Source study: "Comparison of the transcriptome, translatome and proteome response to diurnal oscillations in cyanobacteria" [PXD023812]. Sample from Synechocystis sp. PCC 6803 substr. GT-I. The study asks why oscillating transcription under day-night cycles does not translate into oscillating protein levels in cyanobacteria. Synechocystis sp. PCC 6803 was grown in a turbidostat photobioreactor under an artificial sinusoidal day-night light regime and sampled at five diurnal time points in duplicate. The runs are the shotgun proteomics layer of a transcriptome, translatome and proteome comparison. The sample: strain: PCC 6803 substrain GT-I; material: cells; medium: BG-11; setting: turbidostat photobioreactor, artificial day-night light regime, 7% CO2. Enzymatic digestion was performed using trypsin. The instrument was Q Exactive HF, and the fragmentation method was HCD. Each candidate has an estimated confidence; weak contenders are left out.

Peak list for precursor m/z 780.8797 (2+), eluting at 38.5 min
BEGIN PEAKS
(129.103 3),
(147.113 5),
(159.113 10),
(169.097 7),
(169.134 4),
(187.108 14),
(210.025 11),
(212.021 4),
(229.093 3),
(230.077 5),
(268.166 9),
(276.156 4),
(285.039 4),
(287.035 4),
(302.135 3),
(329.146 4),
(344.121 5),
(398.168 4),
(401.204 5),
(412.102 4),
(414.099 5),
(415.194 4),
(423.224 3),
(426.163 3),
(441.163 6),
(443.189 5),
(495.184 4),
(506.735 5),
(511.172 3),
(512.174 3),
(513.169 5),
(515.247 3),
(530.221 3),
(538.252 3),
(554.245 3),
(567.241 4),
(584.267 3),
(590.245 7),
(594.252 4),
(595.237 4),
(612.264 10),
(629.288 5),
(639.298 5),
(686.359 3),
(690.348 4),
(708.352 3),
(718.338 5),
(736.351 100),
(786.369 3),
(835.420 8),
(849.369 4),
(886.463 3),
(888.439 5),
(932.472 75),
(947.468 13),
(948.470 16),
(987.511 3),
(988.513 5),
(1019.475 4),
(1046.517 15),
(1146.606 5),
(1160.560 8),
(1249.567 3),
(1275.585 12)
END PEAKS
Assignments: y1-18 129.103; y1 147.113; a2 159.113; b2-18 169.097; b2 187.108; int NN 229.093; int DN 230.077; b3-18 268.166; y2 276.156; int SVD 302.135; int VDN 329.146; int DNN 344.121; b4 401.204; y3 423.224; int VDNN 443.189; b5 515.247; y4 538.252; int PTS[Formyl]FE 590.245; b6-17 612.264; b6 629.288; y5 639.298; y6-18 718.338; y6 736.351; y7 835.420; y8 932.472; y9 1046.517; y10 1160.560; y11 1275.585
Best hit: VSVDNNPVPTS[Formyl]FEK - 85% or other - 15%
Chemical formula: C68H105N17O25; Calculated mass: 1559.7468 Da; Error: -1.2 ppm; Bond coverage: 12 of 13; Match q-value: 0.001; Source protein: Photosystem I P700 chlorophyll a apoprotein A1 (psaA, P29254); Location: 14-27; Organism: Synechocystis sp.; Order taken from the database: V1-S2